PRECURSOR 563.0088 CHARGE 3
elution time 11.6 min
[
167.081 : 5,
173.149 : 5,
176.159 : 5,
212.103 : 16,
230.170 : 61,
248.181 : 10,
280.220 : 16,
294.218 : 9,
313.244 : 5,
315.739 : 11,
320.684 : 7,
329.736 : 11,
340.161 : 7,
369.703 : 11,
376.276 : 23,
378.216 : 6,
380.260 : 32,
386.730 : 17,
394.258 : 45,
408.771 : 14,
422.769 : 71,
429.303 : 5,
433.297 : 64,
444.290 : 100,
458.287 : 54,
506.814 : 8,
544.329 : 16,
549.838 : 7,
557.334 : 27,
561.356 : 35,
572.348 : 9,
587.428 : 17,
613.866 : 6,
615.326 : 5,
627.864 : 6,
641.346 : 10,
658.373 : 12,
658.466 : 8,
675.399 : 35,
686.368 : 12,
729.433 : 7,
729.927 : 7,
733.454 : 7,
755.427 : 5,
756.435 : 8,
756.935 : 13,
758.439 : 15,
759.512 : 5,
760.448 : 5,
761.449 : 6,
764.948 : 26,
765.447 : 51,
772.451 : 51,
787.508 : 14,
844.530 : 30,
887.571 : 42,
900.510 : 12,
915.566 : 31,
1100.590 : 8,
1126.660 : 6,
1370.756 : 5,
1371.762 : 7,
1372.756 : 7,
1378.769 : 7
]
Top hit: [TMT6plex]-K[TMT6plex]AEGAPNQGK[TMT6plex] (confidence 99%)
Modifications: a TMT 6/10/11-plex tag on the N-terminus, a TMT 6/10/11-plex tag on K1 and a TMT 6/10/11-plex tag on K10
Elemental formula: C65[13C]12H130N17[15N]3O21
Theoretical neutral mass: 1686.0033 Da
Mass error: +0.8 ppm
Matched intensity: 63%
Taxon: Rattus norvegicus
Precursor neutral mass: 1686.005 Da
Peaks accounted for: 212.103 int(PN), 230.170 whole tag, 294.218 b1^2, 329.736 b2^2, 340.161 int(PNQ), 376.276 y1, 378.216 y5-NH3^2, 386.730 y5^2, 394.258 b3^2, 422.769 b4^2, 433.297 y2, 458.287 b5^2, 506.814 b6^2, 544.329 y3-NH3, 557.334 precursor-NH3^3, 561.356 y3, 587.428 b1, 627.864 b8^2, 658.373 y4-NH3, 658.466 b2, 675.399 y4, 755.427 y5-NH3, 759.512 a3, 772.451 y5, 787.508 b3, 844.530 b4, 887.571 a5, 900.510 y7, 915.566 b5, 1100.590 y9, 1126.660 b7

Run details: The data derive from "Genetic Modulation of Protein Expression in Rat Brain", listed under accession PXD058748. In terms of species, the sample is from Rattus norvegicus. Sample conditions: material: whole brain. The digest was prepared with trypsin. Mass spectrometer: Orbitrap Fusion. Fragmentation method: HCD.